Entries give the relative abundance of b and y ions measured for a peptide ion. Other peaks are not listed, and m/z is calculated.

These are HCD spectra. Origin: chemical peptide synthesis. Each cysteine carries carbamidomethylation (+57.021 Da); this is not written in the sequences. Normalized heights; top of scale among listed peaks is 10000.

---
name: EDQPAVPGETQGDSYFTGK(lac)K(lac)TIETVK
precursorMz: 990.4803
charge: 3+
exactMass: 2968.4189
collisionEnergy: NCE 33
m_z: [147.113,246.181,347.229,373.135,476.271,541.225,589.356,640.294,690.403,890.519,1090.635,1147.657,1165.573,1248.705,1250.626,1395.773,1558.836,1645.868]
i: [6104,1946,7354,5112,4333,5454,3445,4680,5747,5732,2054,6836,10000,8384,2583,5322,2482,2585]
annotation: ["y1","y2","y3","b3","y4","b5","y5","b6","y6","y7","y8","y9","y20++","y10","y22++","y11","y12","y13"]

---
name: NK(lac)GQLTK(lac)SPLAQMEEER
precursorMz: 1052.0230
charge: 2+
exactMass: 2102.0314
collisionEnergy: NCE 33
m_z: [175.119,304.162,315.166,372.188,433.204,500.246,613.330,693.287,892.383,1102.520,1189.552,1389.668,1490.716,1603.800,1788.880]
i: [6465,1070,5869,1660,645,1897,961,1344,2883,10000,9966,5010,4878,3489,2323]
annotation: ["y1","y2","b2","b3","y3","b4","b5","y5","y7","y9","y10","y11","y12","y13","y15"]

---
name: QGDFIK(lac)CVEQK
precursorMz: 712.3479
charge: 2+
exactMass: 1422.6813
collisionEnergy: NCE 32
m_z: [147.113,186.087,275.171,301.114,404.214,448.183,488.760,503.282,510.745,761.383,863.429,1295.630]
i: [10000,3921,7876,6665,9551,4458,1044,7910,1183,1335,837,5166]
annotation: ["y1","b2","y2","b3","y3","b4","y7++","y4","b8++","b6","y6","y10"]

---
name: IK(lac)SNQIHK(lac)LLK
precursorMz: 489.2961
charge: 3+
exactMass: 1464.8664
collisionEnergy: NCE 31
m_z: [147.113,187.144,201.123,258.145,260.197,314.207,322.174,355.732,373.281,401.239,412.274,447.246,515.282,533.324,547.304,573.397,576.840,603.846,643.341,660.388,676.898,710.456,756.425,823.540,893.484,951.599,1065.641,1093.600,1152.674,1206.684]
i: [8262,311,2239,1031,2925,4949,526,1020,1743,1111,566,276,461,2051,3779,4116,10000,253,1962,35,9233,7515,558,2299,2001,1321,886,995,396,953]
annotation: ["y1","y3++","b3++","b4++","y2","b2","b5++","y5++","y3","b3","y6++","b7++","b4","y8++","b8++","y4","y9++","b9++","b5","b10++","y10++","y5","b6","y6","b7","y7","y8","b8","y9","b9"]

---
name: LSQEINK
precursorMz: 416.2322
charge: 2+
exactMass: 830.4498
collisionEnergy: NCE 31
m_z: [147.113,201.123,252.145,261.156,316.174,329.182,359.690,374.240,458.225,503.282,571.309,631.341,685.352,718.373]
i: [2429,3430,87,4155,337,321,410,2056,1078,2578,98,3823,137,10000]
annotation: ["y1","b2","y4++","y2","y5++","b3","y6++","y3","b4","y4","b5","y5","b6","y6"]

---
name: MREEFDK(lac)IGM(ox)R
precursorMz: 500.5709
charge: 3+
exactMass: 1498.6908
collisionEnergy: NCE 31
m_z: [175.119,246.634,288.149,322.154,346.692,347.155,379.176,417.191,492.260,504.726,542.261,546.234,663.297,692.376,693.302,807.403,808.329,954.471,1008.445]
i: [2180,558,2271,414,713,83,10000,864,5361,194,225,1794,81,975,1746,403,3596,18,1853]
annotation: ["y1","y4++","b2","y2","y5++","b5++","y3","b3","y4","b7++","y8++","b4","b10++","y5","b5","y6","b6","y7","b7"]

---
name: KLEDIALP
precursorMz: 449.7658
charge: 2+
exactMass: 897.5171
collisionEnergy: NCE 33
m_z: [116.071,229.155,242.186,371.229,486.256,599.340,670.377,783.461]
i: [10000,680,293,557,1478,1508,2676,722]
annotation: ["y1","y2","b2","b3","b4","b5","b6","b7"]

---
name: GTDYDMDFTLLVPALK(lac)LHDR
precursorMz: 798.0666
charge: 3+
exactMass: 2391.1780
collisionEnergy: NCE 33
m_z: [159.076,175.119,274.103,427.205,462.767,511.293,540.289,740.405,797.969,853.489,924.526,1021.579,1120.647,1233.731,1346.815]
i: [338,2097,637,495,326,2739,475,667,383,760,602,10000,1907,1334,582]
annotation: ["b2","y1","b3","y3","y7++","y8++","y4","y5","y13++","y6","y7","y8","y9","y10","y11"]

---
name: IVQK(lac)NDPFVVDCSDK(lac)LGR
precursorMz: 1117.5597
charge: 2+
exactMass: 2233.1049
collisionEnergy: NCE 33
m_z: [175.119,213.160,232.140,341.218,541.334,545.341,770.404]
i: [10000,2415,4849,5342,2854,9448,2930]
annotation: ["y1","b2","y2","b3","b4","y4","b6"]

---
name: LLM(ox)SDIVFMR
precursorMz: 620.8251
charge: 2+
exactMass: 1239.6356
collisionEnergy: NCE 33
m_z: [175.119,227.175,306.159,374.211,453.228,461.243,507.741,552.296,576.270,665.380,867.439,1014.475,1127.559]
i: [4446,3215,1039,833,3181,1962,293,3794,530,4917,10000,5381,339]
annotation: ["y1","b2","y2","b3","y3","b4","y8++","y4","b5","y5","y7","y8","y9"]

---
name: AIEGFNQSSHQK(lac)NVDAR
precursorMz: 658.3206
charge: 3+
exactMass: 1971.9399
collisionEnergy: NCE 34
m_z: [175.119,185.128,246.156,361.183,460.251,520.268,574.294,607.300,671.329,728.350,774.410,801.885,830.395,894.917,1039.528,1126.560,1213.592]
i: [3770,5967,10000,1897,7168,1265,2241,914,760,2429,2048,1346,4084,4204,1954,1477,3032]
annotation: ["y1","b2","y2","y3","y4","y8++","y5","y10++","y11++","y12++","y6","y13++","y14++","y15++","y8","y9","y10"]

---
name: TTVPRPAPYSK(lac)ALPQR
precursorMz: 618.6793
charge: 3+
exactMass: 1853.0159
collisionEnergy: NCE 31
m_z: [175.119,200.619,203.103,257.161,302.171,303.178,326.692,362.211,392.737,400.230,410.737,436.253,492.269,513.314,535.785,566.311,584.352,635.843,650.356,723.415,728.407,776.430,776.933,784.468,820.468,826.468,840.459,871.500,876.991,983.531,1070.563,1131.616,1299.706,1454.800,1455.807]
i: [8057,1031,4033,804,514,162,238,302,1080,7329,428,490,1129,5752,260,617,8013,217,750,1897,1008,45,10000,1329,58,3538,194,3718,697,895,2097,65,70,112,109]
annotation: ["y1","y3++","b2","y4++","b3","y2","b6++","b7++","y6++","y3","b8++","y7++","b9++","y4","b10++","y9++","y5","b11++","y11++","b7","y12++","b14++","y13++","y6","b8","y14++","b15++","y7","y15++","b9","b10","y9","y11","b13","y12"]

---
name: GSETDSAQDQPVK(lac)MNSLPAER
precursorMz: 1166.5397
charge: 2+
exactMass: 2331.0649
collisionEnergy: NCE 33
m_z: [175.119,472.251,585.336,672.367,776.306,786.410,917.451,1117.567,1216.635,1313.688,1441.747,1556.774,1684.832]
i: [1711,8164,1003,1261,737,2651,4424,3262,1058,10000,2289,2435,934]
annotation: ["y1","y4","y5","y6","b8","y7","y8","y9","y10","y11","y12","y13","y14"]

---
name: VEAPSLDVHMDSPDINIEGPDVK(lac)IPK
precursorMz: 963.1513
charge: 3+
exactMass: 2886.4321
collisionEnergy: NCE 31
m_z: [147.113,229.118,244.166,300.155,357.250,434.761,557.366,597.324,641.293,656.434,689.819,747.332,771.461,803.875,811.420,847.454,860.896,868.514,925.535,970.488,1010.470,1039.017,1054.578,1079.519,1088.551,1167.662,1266.102,1281.578,1281.705,1294.649,1322.644,1330.168,1493.658,1509.816,1606.742,1693.901,1720.785,1808.928]
i: [1328,9126,10000,6553,1516,1544,2037,446,254,1149,1185,735,530,383,930,273,1083,2356,6621,203,140,98,5308,111,804,1327,1164,983,461,128,679,358,390,266,1053,206,76,268]
annotation: ["y1","b2","y2","b3","y3","y7++","y4","b6","b12++","y5","b13++","b14++","y6","b15++","b8","y15++","b16++","y7","y8","y17++","b19++","y18++","y9","b10","y19++","y10","b23++","b12","y11","y23++","b24++","y24++","b14","y13","b15","y15","b16","y16"]